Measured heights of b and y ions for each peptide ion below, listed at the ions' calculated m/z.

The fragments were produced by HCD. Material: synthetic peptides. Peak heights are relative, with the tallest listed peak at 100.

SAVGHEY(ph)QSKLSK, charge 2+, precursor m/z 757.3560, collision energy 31
147.113	20	y1
159.076	21	b2
234.145	64	y2
258.145	9	b3
347.229	53	y3
452.225	25	b5
475.324	8	y4
562.356	8	y5
581.268	21	b6
600.276	74	y9 2+
628.787	100	y10 2+
640.787	39	b11 2+
678.321	82	y11 2+
684.303	54	b12 2+
713.840	11	y12 2+
933.444	31	y7
952.356	26	b8
1039.388	12	b9
1062.487	33	y8
1167.483	40	b10
1199.546	22	y9
1256.567	38	y10
1280.567	9	b11

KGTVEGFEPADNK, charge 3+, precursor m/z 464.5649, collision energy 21
261.156	7	y2
272.640	58	y5 2+
286.656	1	b6 2+
360.190	4	b7 2+
376.183	4	y3
386.240	4	b4
424.711	5	b8 2+
447.220	7	y4
515.282	9	b5
544.273	100	y5
572.304	37	b6
673.315	7	y6
719.372	46	b7
848.415	24	b8

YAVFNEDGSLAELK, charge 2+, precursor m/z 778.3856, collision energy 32
147.113	6	y1
235.108	100	b2
260.197	13	y2
334.176	24	b3
389.239	8	y3
460.277	14	y4
481.245	1	b4
573.361	6	y5
611.801	2	y11 2+
660.393	4	y6
717.414	21	y7
832.441	21	y8
961.484	15	y9
1075.527	27	y10
1222.595	29	y11
1321.663	6	y12
1392.701	2	y13

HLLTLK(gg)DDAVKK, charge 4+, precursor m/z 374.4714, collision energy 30
147.113	45	y1
187.642	3	y3 2+
223.160	60	y4 2+
251.150	100	b2
275.208	44	y2
280.674	10	y5 2+
338.187	20	y6 2+
344.201	2	y8 3+
364.234	44	b3
374.276	40	y3
445.313	26	y4
459.256	15	y7 2+
465.282	43	b4
515.798	5	y8 2+
560.340	32	y5
566.322	2	y9 2+
578.366	14	b5
675.367	40	y6

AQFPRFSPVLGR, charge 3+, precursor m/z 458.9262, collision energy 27
175.119	1	y1
200.103	17	b2
232.140	1	y2
271.176	3	y5 2+
345.224	6	y3
347.171	1	b3
444.293	2	y4
514.804	34	y9 2+
541.346	7	y5
588.338	100	y10 2+
652.367	7	y11 2+
834.426	2	b7

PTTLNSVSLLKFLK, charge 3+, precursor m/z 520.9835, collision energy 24
147.113	9	y1
199.108	27	b2
424.784	27	y7 2+
535.360	18	y4
574.856	9	y10 2+
614.314	27	b6
631.398	18	y11 2+
648.444	18	y5
681.921	100	y12 2+
732.445	91	y13 2+
761.528	9	y6
848.560	73	y7

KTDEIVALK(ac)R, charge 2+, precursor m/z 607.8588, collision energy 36
175.119	25	y1
230.150	3	b2
345.177	8	b3
345.224	10	y2
458.309	8	y3
529.346	39	y4
587.304	8	b5
628.414	76	y5
741.498	44	y6
870.541	43	y7
985.568	77	y8
1086.615	100	y9